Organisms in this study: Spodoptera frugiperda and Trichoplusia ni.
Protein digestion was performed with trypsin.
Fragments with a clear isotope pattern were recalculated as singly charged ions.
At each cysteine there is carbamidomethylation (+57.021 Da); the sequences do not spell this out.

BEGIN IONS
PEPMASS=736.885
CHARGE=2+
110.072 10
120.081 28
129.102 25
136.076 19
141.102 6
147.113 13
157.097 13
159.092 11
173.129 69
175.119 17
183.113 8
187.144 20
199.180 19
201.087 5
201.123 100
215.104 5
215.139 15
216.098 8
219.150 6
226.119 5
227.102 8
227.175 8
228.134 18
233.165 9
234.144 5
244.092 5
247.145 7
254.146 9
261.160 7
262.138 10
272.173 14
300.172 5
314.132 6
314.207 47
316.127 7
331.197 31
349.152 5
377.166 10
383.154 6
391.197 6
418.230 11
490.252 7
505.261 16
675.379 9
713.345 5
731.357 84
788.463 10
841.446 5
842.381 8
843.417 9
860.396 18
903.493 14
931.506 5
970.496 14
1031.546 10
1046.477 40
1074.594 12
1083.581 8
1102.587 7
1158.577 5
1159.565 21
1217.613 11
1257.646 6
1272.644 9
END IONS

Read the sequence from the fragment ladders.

The precursor ion at m/z 736.885 carries charge 2+, so its neutral mass is 1471.755 Da.

y ions, from the C-terminus, starting at water plus a proton (19.018):
y1 147.113: +128.095 = K
y2 234.144: +87.031 = S
y3 331.197: +97.053 = P
y4 418.230: +87.033 = S
y5 505.261: +87.031 = S
y7 731.357: +226.096 = a gap that may be E + P (this step gives no order)
y8 860.396: +129.039 = E
y9 1046.477: +186.081 = W
y10 1159.565: +113.088 = L/I
y11 1272.644: +113.079 = L/I
From the last y ion up to MH+: 200.12 = a gap that may be L/I + S, or T + V (this step gives no order)

b-ion ladder, read starting at the N-terminus, from a single proton (1.007):
b2 201.123: +200.116 = a gap that may be L/I + S, or T + V (this step gives no order)
b3 314.207: +113.084 = L/I

Partial sequence: [200.116]LLWE[226.096]SSPSK. L is written for L/I.

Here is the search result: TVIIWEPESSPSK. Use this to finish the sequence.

- TV: calculated 200.116, observed 200.116
- PE: calculated 226.095, observed 226.096
Its calculated mass is 1471.756 Da, and the precursor gives 1471.755.

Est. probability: 99%
Matched peaks: y1 at 147.113; y2 at 234.144; y3 at 331.197; y4 at 418.230; y5 at 505.261; y7 at 731.357; y8 at 860.396; y9 at 1046.477; y10 at 1159.565; y11 at 1272.644; b2 at 201.123; b3 at 314.207; y1-H2O at 129.102; y7-H2O at 713.345; y8-H2O at 842.381; b2-H2O at 183.113; a2 at 173.129; internal II-CO at 199.180; internal EP at 227.102; internal II at 227.175; internal IW at 300.172; internal PES at 314.132; internal WE at 316.127; immonium W at 159.092